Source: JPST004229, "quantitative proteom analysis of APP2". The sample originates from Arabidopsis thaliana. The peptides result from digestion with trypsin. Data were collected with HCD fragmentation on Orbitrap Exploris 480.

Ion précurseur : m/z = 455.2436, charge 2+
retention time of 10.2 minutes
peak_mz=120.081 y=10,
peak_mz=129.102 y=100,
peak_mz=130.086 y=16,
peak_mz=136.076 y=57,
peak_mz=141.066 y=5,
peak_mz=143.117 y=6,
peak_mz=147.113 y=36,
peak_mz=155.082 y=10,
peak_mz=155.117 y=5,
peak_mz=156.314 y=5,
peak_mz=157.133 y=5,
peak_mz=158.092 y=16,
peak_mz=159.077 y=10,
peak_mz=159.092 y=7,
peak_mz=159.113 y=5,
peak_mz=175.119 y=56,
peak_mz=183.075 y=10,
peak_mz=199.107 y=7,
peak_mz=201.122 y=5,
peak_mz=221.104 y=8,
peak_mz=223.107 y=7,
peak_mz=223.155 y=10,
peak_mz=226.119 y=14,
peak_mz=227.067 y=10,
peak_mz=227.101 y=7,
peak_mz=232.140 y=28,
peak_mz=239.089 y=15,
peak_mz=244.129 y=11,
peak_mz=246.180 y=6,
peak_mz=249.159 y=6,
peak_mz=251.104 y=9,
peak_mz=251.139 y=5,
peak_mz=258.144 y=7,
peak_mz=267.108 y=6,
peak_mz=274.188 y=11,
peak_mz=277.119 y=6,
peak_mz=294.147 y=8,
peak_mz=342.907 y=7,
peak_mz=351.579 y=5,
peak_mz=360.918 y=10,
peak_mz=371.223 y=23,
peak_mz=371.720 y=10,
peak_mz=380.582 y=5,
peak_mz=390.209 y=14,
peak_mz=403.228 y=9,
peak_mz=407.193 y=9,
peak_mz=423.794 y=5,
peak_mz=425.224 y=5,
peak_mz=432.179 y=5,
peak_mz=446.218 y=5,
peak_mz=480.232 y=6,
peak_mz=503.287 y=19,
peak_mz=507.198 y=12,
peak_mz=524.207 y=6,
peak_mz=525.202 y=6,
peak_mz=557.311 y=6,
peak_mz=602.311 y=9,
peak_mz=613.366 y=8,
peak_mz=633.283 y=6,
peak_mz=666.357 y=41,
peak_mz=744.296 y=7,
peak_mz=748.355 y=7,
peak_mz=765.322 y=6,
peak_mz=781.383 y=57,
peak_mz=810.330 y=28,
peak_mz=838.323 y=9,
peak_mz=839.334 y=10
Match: KDYLSQR (confidence 0.99)
PTMs: none
Theoretical neutral mass: 908.4716 Da
Mass error: +1.2 ppm
Intensity explained: 31%
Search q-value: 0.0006
Protein match: Small ribosomal subunit protein uS15c (rps15, P56805)
Neutral mass: 908.473 Da
Residues whose order the peaks leave open: S5-Q6
Fragment ions:
175.119	y1
390.209	y3
666.357	y5
781.383	y6
244.129	b2
407.193	b3
158.092	y1-NH3
226.119	b2-H2O
227.101	b2-NH3
136.076	imm(Y)